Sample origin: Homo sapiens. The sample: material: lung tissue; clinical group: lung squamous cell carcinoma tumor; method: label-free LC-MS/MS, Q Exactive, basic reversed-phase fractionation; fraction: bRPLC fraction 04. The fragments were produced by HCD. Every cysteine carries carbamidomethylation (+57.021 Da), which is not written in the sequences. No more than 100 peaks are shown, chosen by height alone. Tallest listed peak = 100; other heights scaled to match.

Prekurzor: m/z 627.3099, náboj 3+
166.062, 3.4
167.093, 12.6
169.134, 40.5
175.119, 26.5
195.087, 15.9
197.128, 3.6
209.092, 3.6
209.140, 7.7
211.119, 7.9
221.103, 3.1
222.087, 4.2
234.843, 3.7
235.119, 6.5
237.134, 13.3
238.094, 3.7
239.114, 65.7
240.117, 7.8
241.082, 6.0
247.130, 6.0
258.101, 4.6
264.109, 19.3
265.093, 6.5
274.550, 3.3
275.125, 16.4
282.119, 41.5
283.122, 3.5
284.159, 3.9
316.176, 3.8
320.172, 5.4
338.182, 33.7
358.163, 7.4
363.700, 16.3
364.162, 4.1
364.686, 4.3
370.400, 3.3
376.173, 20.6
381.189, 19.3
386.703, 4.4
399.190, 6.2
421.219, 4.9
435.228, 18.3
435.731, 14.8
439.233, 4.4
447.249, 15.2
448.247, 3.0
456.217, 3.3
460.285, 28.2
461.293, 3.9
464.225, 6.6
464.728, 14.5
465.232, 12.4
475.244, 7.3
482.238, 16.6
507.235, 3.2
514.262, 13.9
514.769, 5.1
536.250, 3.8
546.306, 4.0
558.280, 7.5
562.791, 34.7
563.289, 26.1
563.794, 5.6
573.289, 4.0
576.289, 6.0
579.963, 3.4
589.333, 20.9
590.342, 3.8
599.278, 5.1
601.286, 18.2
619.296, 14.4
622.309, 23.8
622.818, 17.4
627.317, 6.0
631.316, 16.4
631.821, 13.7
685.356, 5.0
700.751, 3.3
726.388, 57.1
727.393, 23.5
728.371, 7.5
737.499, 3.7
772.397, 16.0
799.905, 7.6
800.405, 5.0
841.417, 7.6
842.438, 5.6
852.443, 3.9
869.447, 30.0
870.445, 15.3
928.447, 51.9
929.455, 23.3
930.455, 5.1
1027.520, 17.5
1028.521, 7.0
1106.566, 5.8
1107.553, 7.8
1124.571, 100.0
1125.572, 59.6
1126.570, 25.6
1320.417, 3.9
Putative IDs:
1. (carb)-THVTHHPVSDHEATLR (0.99)
Modified residues: carbamylation on the N-terminus | Elemental formula: C79H122N28O26 | Calculated monoisotopic mass: 1878.9085 Da | Measured neutral mass: 1878.908 Da
Fragment assignments: 169.13 -> int PV-28 | 175.12 -> y1 | 197.13 -> int PV | 209.14 -> int HV-28 | 211.12 -> int TH-28 | 221.10 -> int TH-18 | 235.12 -> int HP | 237.13 -> int HV | 239.11 -> int TH | 240.12 -> int TH+i | 247.13 -> int HH-28 | 264.11 -> b2-18 | 275.13 -> int HH | 282.12 -> b2 | 283.12 -> b2+i | 284.16 -> int PVS | 320.17 -> int HVT-18 | 338.18 -> int HVT | 358.16 -> int THH-18 | 363.70 -> y6^2 | 376.17 -> int THH | 381.19 -> b3 | 399.19 -> int PVSD | 421.22 -> y7^2 | 456.22 -> y8-17^2 | 460.29 -> y4 | 461.29 -> y4+i | 464.23 -> b4-18 | 464.73 -> y8^2 | 465.23 -> y8^2+i | 475.24 -> int HVTH | 482.24 -> b4 | 514.26 -> y9^2 | 536.25 -> int PVSDH | 562.79 -> y10^2 | 563.29 -> y10^2+i | 563.79 -> y10^2+2i | 589.33 -> y5 | 601.29 -> b5-18 | 619.30 -> b5 | 622.31 -> y11-18^2 | 631.32 -> y11^2 | 631.82 -> y11^2+i | 726.39 -> y6 | 727.39 -> y6+i | 799.91 -> y14^2 | 800.41 -> y14^2+i | 841.42 -> y7 | 928.45 -> y8 | 929.46 -> y8+i | 930.46 -> y8+2i | 1027.52 -> y9 | 1028.52 -> y9+i | 1106.57 -> y10-18 | 1107.55 -> y10-17 | 1124.57 -> y10 | 1125.57 -> y10+i | 1126.57 -> y10+2i